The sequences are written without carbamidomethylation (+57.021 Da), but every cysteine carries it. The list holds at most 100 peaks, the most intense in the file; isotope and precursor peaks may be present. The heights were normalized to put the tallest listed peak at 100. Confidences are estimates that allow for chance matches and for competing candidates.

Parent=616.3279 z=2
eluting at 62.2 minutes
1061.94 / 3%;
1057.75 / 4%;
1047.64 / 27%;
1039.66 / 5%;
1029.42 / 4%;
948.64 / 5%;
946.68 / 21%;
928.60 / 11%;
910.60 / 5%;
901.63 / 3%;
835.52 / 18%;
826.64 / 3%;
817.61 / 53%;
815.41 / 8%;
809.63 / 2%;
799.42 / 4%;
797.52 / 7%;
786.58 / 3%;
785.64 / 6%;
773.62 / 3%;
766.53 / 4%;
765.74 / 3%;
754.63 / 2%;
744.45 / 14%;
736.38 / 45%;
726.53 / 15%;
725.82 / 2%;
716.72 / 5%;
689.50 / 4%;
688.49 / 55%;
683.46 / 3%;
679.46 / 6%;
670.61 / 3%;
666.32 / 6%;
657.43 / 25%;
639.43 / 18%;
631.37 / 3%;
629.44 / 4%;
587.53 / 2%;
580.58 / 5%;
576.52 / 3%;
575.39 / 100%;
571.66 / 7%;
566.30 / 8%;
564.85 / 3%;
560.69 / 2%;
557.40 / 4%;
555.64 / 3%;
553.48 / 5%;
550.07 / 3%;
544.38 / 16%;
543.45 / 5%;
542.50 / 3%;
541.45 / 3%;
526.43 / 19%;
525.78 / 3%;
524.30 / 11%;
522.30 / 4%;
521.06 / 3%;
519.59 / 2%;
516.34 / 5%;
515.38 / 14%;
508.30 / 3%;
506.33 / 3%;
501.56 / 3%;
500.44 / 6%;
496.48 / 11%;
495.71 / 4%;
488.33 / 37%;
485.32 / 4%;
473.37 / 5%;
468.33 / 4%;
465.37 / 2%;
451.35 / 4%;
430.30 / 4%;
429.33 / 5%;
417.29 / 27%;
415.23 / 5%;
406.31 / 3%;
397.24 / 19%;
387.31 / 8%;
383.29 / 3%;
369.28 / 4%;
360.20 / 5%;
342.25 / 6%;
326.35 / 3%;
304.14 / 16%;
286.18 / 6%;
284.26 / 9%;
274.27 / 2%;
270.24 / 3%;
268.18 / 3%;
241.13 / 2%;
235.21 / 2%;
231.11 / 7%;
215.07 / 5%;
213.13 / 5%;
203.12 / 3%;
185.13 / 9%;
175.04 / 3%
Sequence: ALTEELSALER
Match confidence: secure
Modified residues: none
Theoretical neutral mass: 1230.6456 Da
Cleavages seen: 8 of 10
Order not fixed by the main ion series: A1-L2, E10-R11
Assigned peaks: 185.13 -> b(2), 268.18 -> b(3)-H2O, 304.14 -> y(2), 387.31 -> a(4), 397.24 -> b(4)-H2O, 415.23 -> b(4), 417.29 -> y(3), 488.33 -> y(4), 515.38 -> y(9)-H2O²⁺, 524.30 -> y(9)²⁺, 526.43 -> b(5)-H2O, 544.38 -> b(5), 557.40 -> y(5)-H2O, 575.39 -> y(5), 576.52 -> y(5) M+1, 639.43 -> b(6)-H2O, 657.43 -> b(6), 688.49 -> y(6), 689.50 -> y(6) M+1, 726.53 -> b(7)-H2O, 744.45 -> b(7), 797.52 -> b(8)-H2O, 815.41 -> b(8), 817.61 -> y(7), 910.60 -> b(9)-H2O, 928.60 -> b(9), 946.68 -> y(8), 1039.66 -> b(10)-H2O, 1047.64 -> y(9)

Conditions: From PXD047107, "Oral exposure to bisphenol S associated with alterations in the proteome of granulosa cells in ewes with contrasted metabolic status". Origin (species): Ovis aries. Sample conditions: strain: Ile-de-France; material: granulosa cells from preovulatory follicles; fraction: gel band 3. Digestion protease: trypsin. Mass spectrometer used: LTQ Orbitrap Velos. Fragment tolerance: 0.5 m/z.